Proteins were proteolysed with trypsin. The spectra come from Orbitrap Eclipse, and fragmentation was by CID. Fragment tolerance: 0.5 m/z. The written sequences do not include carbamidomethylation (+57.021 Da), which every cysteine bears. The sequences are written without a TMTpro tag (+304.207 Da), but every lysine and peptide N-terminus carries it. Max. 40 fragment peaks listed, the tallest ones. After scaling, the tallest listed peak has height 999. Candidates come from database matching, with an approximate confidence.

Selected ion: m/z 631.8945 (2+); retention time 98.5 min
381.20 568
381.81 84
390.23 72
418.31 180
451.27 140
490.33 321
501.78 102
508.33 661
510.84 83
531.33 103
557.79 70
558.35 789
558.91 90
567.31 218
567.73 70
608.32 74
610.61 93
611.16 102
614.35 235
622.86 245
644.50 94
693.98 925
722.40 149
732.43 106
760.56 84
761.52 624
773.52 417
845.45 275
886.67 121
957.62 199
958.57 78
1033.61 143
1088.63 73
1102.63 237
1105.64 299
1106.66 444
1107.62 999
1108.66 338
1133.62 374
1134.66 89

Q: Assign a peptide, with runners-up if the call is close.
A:
- LLLELAMR - 0.99

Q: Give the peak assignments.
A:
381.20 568 ?
381.81 84 ?
390.23 72 a1+
418.31 180 b1+
451.27 140 ?
490.33 321 y4+
501.78 102 ?
508.33 661 ?
510.84 83 ?
531.33 103 b2+
557.79 70 ?
558.35 789 ?
558.91 90 ?
567.31 218 ?
567.73 70 ?
608.32 74 ?
610.61 93 ?
611.16 102 ?
614.35 235 ?
622.86 245 precursor-H2O++
644.50 94 b3+
693.98 925 ?
722.40 149 ?
732.43 106 y6+
760.56 84 ?
761.52 624 ?
773.52 417 b4+
845.45 275 y7+
886.67 121 b5+
957.62 199 b6+
958.57 78 b6+ iso1
1033.61 143 ?
1088.63 73 b7+
1102.63 237 ?
1105.64 299 ?
1106.66 444 ?
1107.62 999 ?
1108.66 338 ?
1133.62 374 ?
1134.66 89 ?